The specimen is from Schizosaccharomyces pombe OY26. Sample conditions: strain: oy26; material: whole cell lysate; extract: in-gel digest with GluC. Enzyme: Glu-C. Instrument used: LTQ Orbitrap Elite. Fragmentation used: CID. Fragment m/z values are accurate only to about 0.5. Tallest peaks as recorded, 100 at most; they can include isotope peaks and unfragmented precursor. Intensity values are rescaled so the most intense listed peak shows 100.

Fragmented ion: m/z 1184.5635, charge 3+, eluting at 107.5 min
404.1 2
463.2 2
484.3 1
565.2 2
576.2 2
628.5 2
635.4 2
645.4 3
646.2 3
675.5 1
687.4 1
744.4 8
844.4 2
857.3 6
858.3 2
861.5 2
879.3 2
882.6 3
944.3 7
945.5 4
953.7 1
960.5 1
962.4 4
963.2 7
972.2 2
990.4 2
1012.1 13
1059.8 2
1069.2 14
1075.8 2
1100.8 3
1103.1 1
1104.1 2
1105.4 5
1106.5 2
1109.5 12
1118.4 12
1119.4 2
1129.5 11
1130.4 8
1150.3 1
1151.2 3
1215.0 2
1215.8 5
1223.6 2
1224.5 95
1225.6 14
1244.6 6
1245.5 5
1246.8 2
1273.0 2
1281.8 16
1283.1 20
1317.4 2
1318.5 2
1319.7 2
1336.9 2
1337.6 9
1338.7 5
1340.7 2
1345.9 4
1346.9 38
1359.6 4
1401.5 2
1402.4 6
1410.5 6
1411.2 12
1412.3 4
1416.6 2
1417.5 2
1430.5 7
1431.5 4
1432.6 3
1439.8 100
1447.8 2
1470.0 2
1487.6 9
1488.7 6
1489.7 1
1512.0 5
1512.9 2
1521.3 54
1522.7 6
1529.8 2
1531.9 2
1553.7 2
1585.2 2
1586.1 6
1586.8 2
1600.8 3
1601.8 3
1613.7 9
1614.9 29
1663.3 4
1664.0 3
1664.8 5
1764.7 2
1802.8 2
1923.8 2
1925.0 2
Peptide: LLVGEYGEEDPDVIVC(+57.02)YIGADDGKSPDQIQKE
How sure: confident
Chemical formula: C154H239N37O57S
Monoisotopic mass: 3550.6661 Da
Protein: Vigilin 1 (vgl1, O59810)
Species: Schizosaccharomyces pombe
Explained peaks: 404.1 [y3+] | 645.4 [y5+] | 744.4 [y14++] | 857.3 [y7+] | 858.3 [y7+ isotope] | 882.6 [y16++] | 944.3 [y8+] | 945.5 [y8+ isotope] | 1012.1 [y18++] | 1105.4 [b10+] | 1106.5 [b10+ isotope] | 1118.4 [y20++] | 1129.5 [y10+] | 1130.4 [y10+ isotope] | 1224.5 [y22++] | 1244.6 [y11+] | 1245.5 [y11+ isotope] | 1281.8 [y23++] | 1337.6 [y24-NH3++ or y24-H2O++] | 1359.6 [y12+] | 1410.5 [y25++] | 1416.6 [b13+] | 1417.5 [b13+ isotope] | 1487.6 [y14+] | 1488.7 [y14+ isotope] | 1529.8 [b14+] | 1613.7 [y29++] | 1663.3 [y30++] | 1923.8 [y17+] | 1925.0 [y17+ isotope]